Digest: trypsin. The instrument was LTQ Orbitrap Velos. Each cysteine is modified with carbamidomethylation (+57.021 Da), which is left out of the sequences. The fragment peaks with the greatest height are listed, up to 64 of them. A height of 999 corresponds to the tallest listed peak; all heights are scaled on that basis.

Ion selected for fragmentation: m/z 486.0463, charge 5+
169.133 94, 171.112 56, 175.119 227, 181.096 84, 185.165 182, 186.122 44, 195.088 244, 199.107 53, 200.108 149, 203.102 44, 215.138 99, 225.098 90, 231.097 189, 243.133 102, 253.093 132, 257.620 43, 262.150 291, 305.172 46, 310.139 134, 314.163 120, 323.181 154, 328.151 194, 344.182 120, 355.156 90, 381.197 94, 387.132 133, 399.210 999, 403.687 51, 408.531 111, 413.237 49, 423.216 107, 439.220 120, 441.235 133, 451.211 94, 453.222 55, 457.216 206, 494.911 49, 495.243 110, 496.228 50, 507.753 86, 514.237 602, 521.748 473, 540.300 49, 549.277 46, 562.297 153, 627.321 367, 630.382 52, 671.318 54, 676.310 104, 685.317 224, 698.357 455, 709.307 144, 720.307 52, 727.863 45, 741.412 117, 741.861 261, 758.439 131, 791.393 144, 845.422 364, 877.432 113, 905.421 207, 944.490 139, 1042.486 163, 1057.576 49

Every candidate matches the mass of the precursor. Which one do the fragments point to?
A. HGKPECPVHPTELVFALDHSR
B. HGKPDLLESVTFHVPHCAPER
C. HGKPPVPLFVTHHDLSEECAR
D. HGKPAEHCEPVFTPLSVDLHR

It is A, HGKPECPVHPTELVFALDHSR. Matched b and y ions stand at 28 for A, 3 for B, 3 for C and 3 for D.

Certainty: almost certain
Explained peaks:
399.210 y_3
514.237 y_4
521.748 b_9^2
698.357 y_6
627.321 y_5
845.422 y_7
262.150 y_2
741.861 b_13^2
195.088 b_2
175.119 y_1
685.317 b_12^2
905.421 b_8
457.216 b_12^3
328.151 int(PTE)
231.097 int(TE)
1042.486 b_9
323.181 b_3
200.108 y_3^2
791.393 b_14^2
709.307 b_6
944.490 y_8
310.139 int(PTE-18)
441.235 int(PTEL)
387.132 int(PEC)
253.093 int(DH)
344.182 int(TEL)
314.163 y_5^2
877.432 a_8
423.216 y_7^2
676.310 b_12-18^2
243.133 int(EL)
215.138 int(EL-28)
381.197 y_3-18
225.098 int(HS)
355.156 b_6^2
181.096 int(PT-18)
171.112 int(PT-28)
453.222 b_8^2
199.107 int(PT)
720.307 int(PECPVH)
403.687 b_7^2
496.228 y_4-18
494.911 b_13^3
540.300 int(PTELV)
1057.576 y_9
549.277 b_5
305.172 b_3-18
186.122 int(GK)
203.102 int(TE-28)
257.620 y_4^2